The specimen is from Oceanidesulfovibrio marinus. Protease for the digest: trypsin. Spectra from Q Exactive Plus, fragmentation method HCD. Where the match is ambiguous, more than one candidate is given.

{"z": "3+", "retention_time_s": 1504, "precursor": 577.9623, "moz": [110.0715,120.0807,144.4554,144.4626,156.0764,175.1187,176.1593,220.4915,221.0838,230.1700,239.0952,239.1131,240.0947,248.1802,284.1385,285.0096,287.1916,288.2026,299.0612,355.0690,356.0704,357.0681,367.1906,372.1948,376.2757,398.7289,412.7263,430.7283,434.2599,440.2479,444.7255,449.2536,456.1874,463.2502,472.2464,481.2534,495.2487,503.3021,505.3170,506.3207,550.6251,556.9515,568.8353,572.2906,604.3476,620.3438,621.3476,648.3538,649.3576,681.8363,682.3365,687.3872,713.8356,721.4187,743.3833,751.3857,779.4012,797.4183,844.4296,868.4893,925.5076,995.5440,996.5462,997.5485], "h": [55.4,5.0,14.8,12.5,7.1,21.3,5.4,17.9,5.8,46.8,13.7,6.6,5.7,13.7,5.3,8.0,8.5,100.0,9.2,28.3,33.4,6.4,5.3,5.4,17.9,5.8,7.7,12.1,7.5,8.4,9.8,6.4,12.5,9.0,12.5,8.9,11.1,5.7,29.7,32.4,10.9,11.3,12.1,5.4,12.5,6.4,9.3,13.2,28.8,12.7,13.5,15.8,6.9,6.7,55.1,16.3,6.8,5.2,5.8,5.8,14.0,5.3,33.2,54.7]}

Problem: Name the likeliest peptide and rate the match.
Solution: [TMT6plex]-TATTM[Oxidation]HTPWGDIR
Confidence: high, 99%

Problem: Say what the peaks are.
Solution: 110.0715 (imm. H); 175.1187 (y1); 230.1700 (tag ion); 288.2026 (y2); 372.1948 (y6++); 444.7255 (b6++); 456.1874 (internal PWGD); 495.2487 (b7++); 503.3021 (b3); 572.2906 (p-NH3+++); 604.3476 (b4); 687.3872 (b5-CH4SO); 713.8356 (b11-H2O++); 743.3833 (y6); 751.3857 (b5); 844.4296 (y7)